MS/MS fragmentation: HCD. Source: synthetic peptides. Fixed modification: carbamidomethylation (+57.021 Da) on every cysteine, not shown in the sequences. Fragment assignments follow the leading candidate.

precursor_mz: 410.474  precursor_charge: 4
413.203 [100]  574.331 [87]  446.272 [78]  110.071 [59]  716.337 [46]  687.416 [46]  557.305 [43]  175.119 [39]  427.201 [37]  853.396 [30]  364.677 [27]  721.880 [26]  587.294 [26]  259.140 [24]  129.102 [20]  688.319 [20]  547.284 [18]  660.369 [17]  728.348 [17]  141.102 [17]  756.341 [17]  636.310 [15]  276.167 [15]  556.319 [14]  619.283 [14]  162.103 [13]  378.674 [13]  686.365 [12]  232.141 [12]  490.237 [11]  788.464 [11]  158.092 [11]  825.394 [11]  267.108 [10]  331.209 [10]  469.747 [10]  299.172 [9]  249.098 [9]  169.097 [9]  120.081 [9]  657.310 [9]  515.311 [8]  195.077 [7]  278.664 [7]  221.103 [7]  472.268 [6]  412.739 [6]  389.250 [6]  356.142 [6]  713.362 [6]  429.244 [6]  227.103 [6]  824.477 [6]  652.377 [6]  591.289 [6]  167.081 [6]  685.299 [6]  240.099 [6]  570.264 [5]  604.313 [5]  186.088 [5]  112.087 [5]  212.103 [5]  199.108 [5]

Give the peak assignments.
175.119: y1 +R; 276.167: y2 +T; 389.250: y3 +L; 446.272: y4 +G; 574.331: y5 +Q; 687.416: y6 +L; 824.477: y7 +H; 412.739: y7²⁺; 721.880: y12²⁺; 686.365: b6; 158.092: y1-NH3; 259.140: y2-NH3; 429.244: y4-NH3; 556.319: y5-H2O; 557.305: y5-NH3; 278.664: y5-H2O²⁺; 604.313: y10-NH3²⁺; 713.362: y12-NH3²⁺; 141.102: PA-CO internal; 169.097: PA internal; 186.088: QG internal; 249.098: EH-H2O internal; 267.108: EH internal; 299.172: LQG internal; 472.268: PAFR internal; 587.294: PAFRD internal; 716.337: PAFRDE internal; 110.071: imm(H); 112.087: imm(R-NH3); 120.081: imm(F)

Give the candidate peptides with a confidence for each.
VPAFRDEHLQGLTR 99%
Another precursor seems to contribute: QEPEELKKLSEVGR (4+), giving 232.141: y2; 331.209: y3; 547.284: y5; 660.369: y6; 788.464: y7